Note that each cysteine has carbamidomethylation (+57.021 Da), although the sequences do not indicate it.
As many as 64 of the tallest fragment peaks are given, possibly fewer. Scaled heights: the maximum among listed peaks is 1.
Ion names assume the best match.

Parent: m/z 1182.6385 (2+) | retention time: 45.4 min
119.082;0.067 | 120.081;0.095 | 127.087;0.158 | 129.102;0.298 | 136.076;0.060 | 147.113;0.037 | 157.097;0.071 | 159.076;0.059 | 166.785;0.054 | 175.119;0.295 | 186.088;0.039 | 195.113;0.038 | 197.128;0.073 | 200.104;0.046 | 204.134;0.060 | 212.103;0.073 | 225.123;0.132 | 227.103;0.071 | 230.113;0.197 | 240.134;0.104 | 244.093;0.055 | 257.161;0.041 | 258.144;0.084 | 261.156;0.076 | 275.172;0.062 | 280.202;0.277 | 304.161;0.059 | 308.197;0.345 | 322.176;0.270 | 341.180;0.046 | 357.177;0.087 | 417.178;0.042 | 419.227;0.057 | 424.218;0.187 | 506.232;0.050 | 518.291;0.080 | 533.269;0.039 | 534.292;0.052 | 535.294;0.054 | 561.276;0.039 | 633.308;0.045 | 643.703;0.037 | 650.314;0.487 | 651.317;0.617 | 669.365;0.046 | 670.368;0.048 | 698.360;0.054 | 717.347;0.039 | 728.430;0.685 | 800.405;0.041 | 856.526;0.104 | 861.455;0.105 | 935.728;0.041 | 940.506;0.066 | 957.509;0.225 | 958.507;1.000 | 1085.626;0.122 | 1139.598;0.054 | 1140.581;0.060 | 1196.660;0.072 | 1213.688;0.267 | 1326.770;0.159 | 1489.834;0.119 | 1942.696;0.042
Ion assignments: y1 +R at 175.12; y2 +E at 304.16; y4 +TL at 518.29; y6 +PL at 728.43; y7 +K at 856.53; y9 +QT at 1085.63; y10 +Q at 1213.69; y11 +I at 1326.77; y12 +Y at 1489.83; b2 +(+43.01)-GV at 200.10; y10-17 at 1196.66; internal-YIQQ at 533.27; imm(F) at 120.08; imm(Y) at 136.08
Matches:
* (+43.01)-GVTQFGNKYIQQTKPLTLER [0.55]
* GVTQFGNK(+43.01)YIQQTKPLTLER [0.40]
Too few site-determining ions to place the modification firmly.
Protein: Cleavage and polyadenylation specificity factor subunit 5 (NUDT21, O43809)
Location: 16-35
Protein's organism: Homo sapiens
Precursor neutral mass: 2363.262 Da

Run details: The specimen is from Homo sapiens. Recorded for this sample: clinical group: histologically normal; time: adult; material: CD4+ T cells; extract: SDS-PAGE gel protein fractionation; method: gel fractionation, LTQ Orbitrap Velos; fraction: 15. Cleaved with trypsin. Peptides were fragmented with HCD.